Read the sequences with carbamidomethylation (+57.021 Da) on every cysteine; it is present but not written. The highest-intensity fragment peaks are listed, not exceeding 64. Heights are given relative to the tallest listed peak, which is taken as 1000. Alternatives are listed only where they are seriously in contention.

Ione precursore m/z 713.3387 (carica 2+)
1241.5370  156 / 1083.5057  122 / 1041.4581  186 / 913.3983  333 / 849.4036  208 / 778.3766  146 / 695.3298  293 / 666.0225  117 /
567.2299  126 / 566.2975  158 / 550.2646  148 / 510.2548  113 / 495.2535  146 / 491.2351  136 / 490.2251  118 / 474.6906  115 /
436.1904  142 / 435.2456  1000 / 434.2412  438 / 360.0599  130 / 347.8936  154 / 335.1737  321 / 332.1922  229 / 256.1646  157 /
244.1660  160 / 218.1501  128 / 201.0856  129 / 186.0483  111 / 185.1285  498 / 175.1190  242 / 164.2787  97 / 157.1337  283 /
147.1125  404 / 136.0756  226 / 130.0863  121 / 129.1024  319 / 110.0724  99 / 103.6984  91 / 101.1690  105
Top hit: LAAEQAM[Oxidation]EAYNAK (prob. 99%)
Formula: C60H96N16O22S
Precursor error: +1.6 ppm
Intensity explained: 48%
Protein match: Cysteine proteinase inhibitor (AXG93_3292s1030, A0A176VSA1)
Species: Marchantia polymorpha
Measured neutral mass: 1424.663 Da
Explained peaks:
1241.5370  156 <y11> / 1083.5057  122 <n/a> / 1041.4581  186 <y9> / 913.3983  333 <y8> / 849.4036  208 <y8-64> / 778.3766  146 <n/a> / 695.3298  293 <y6> / 666.0225  117 <n/a> /
567.2299  126 <n/a> / 566.2975  158 <y5> / 550.2646  148 <n/a> / 510.2548  113 <n/a> / 495.2535  146 <y4> / 491.2351  136 <n/a> / 490.2251  118 <n/a> / 474.6906  115 <n/a> /
436.1904  142 <n/a> / 435.2456  1000 <n/a> / 434.2412  438 <n/a> / 360.0599  130 <n/a> / 347.8936  154 <n/a> / 335.1737  321 <n/a> / 332.1922  229 <y3> / 256.1646  157 <b3> /
244.1660  160 <n/a> / 218.1501  128 <y2> / 201.0856  129 <internal AE> / 186.0483  111 <n/a> / 185.1285  498 <b2> / 175.1190  242 <n/a> / 164.2787  97 <n/a> / 157.1337  283 <a2> /
147.1125  404 <y1> / 136.0756  226 <Imm-Y> / 130.0863  121 <y1-17> / 129.1024  319 <y1-18> / 110.0724  99 <n/a> / 103.6984  91 <n/a> / 101.1690  105 <n/a>

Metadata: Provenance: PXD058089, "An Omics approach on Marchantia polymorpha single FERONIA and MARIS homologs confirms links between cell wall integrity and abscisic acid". The sample was sourced from Marchantia polymorpha. The sample: run type: fraction series; material: thallus with rhizoids; pooled conditions: Tak-1, Tak-2, Mpfer-1, Mpmri-1; extract: strong cation exchange fractionation; fraction: SCX fraction 5. The digesting enzyme was trypsin. Tandem mass spectra were obtained on Q Exactive Plus by means of HCD fragmentation.